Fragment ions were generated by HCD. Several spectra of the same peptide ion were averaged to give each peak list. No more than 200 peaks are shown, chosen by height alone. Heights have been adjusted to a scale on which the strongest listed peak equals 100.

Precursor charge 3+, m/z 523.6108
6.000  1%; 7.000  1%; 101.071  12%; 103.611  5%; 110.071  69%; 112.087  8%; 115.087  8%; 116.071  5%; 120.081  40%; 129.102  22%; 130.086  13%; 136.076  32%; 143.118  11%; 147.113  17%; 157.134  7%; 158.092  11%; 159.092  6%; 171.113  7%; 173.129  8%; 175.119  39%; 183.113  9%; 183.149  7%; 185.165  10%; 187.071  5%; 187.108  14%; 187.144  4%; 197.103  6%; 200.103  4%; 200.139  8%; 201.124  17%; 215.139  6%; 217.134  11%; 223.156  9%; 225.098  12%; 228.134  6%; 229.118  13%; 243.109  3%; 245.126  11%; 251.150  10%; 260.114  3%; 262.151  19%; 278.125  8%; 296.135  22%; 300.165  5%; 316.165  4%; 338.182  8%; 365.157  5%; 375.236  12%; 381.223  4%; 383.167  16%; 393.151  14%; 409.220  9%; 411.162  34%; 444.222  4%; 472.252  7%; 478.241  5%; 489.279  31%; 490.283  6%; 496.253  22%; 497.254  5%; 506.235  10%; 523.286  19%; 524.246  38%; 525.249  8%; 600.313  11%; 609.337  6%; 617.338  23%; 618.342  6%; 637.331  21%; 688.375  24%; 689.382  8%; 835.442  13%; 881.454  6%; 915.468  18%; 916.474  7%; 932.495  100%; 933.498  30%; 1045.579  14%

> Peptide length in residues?
The peptide is 14 residues long.

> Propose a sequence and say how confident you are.
IDASHLPFAQNISR, probability 99%

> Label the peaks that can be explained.
101.071 immonium Q
110.071 immonium H
112.087 immonium R-17
120.081 immonium F
158.092 y1-17
175.119 y1
187.071 int DA
197.103 int SH-28
200.103 int AQ
200.139 int NI-28
201.124 a2
223.156 int HL-28
225.098 int SH
228.134 int NI
229.118 b2
243.109 int QN
245.126 y2-17
251.150 int HL
262.151 y2
278.125 int ASH-18
296.135 int ASH
316.165 int PFA
338.182 int SHL
375.236 y3
409.220 y7-18^2
411.162 int DASH
444.222 int PFAQ
472.252 y4-17
489.279 y4
490.283 y4 M+1
506.235 b5-18
600.313 y5-17
609.337 a6
617.338 y5
618.342 y5 M+1
637.331 b6
688.375 y6
689.382 y6 M+1
835.442 y7
881.454 b8
915.468 y8-17
916.474 y8-17 M+1
932.495 y8
933.498 y8 M+1
1045.579 y9

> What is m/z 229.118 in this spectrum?
m/z 229.118 = b2; the first 2 residues (ID), charge 1+.

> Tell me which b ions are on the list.
b2, b6 and b8.